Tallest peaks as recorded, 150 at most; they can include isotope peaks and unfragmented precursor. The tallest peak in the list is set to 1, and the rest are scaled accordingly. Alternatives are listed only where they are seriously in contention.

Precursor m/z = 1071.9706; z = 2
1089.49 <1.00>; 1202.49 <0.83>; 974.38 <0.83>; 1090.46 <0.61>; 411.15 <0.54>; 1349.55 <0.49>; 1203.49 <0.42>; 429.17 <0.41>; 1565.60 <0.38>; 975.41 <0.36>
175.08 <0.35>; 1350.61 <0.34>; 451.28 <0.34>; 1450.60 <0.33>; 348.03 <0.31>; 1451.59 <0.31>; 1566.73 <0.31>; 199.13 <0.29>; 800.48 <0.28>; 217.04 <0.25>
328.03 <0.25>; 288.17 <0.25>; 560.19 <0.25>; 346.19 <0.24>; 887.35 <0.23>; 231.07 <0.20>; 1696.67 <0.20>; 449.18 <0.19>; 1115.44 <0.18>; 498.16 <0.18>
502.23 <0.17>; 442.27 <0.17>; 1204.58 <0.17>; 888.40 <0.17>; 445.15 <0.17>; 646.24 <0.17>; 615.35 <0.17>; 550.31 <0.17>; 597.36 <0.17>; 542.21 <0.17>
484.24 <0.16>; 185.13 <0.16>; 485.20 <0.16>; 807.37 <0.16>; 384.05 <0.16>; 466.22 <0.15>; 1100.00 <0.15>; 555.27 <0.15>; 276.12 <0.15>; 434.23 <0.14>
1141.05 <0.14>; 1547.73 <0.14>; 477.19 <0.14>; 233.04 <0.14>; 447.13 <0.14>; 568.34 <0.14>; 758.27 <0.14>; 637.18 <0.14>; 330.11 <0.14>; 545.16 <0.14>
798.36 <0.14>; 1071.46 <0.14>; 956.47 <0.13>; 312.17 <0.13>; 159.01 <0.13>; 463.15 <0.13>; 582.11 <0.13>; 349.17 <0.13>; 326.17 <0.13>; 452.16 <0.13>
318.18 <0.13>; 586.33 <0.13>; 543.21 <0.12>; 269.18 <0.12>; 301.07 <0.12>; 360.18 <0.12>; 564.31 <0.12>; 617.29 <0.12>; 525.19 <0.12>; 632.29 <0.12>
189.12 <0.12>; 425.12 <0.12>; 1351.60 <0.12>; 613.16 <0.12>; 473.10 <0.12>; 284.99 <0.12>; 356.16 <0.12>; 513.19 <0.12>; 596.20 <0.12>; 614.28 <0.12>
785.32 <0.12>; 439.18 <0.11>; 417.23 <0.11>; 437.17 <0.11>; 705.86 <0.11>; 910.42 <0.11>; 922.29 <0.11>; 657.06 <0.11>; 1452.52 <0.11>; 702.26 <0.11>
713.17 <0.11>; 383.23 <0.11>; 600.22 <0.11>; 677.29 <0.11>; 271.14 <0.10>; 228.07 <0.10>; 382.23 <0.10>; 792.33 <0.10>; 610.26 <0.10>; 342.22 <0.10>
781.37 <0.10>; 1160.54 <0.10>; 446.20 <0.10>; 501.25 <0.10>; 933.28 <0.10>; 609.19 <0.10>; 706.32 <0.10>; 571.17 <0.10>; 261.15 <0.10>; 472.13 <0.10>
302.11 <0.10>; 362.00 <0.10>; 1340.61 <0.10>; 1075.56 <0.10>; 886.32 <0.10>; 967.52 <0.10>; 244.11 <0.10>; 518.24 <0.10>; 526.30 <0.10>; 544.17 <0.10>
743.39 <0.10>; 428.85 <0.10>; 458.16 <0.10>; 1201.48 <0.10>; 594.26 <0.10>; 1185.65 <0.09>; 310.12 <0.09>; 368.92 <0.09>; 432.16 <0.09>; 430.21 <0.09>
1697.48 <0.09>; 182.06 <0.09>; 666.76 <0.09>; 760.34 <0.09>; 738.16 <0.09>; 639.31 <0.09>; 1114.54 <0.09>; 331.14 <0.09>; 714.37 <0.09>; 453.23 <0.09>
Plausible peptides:
  ETDTMDTFIDSSWYYLR, 99%
Modifications: none; Elemental formula: C96H135N21O33S; Theoretical neutral mass: 2141.9252 Da; Intensity explained: 41%; Bonds covered: 15 of 16; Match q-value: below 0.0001; Protein match: Leucine--tRNA ligase (leuS, Q114V5); Species: Trichodesmium erythraeum; Residues whose order the peaks leave open: E1-T2
Ion assignments: imm W (159.01), y1 (175.08), b2 (231.07), y2-NH3 (271.14), y2 (288.17), b3-H2O (328.03), b3 (346.19), b4-H2O (429.17), b4-H2O isotope (430.21), y3-NH3 (434.23), b4 (447.13), y3 (451.28), y3 isotope (452.16), y8++ (545.16), b5-H2O (560.19), y4 (614.28), y5 (800.48), y6 (887.35), y6 isotope (888.40), y7 (974.38), y7 isotope (975.41), y8 (1089.49), y8 isotope (1090.46), y9 (1202.49), y9 isotope (1203.49), y10 (1349.55), y10 isotope (1350.61), y11 (1450.60), y11 isotope (1451.59), y12 (1565.60), y12 isotope (1566.73), y13 (1696.67), y13 isotope (1697.48)

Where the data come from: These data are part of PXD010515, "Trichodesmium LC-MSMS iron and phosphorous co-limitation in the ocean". Sample origin: Trichodesmium erythraeum IMS101. Sample details: strain: IMS101. The peptides result from digestion with trypsin. Instrument of acquisition: Orbitrap Fusion. Fragment tolerance: 0.5 m/z.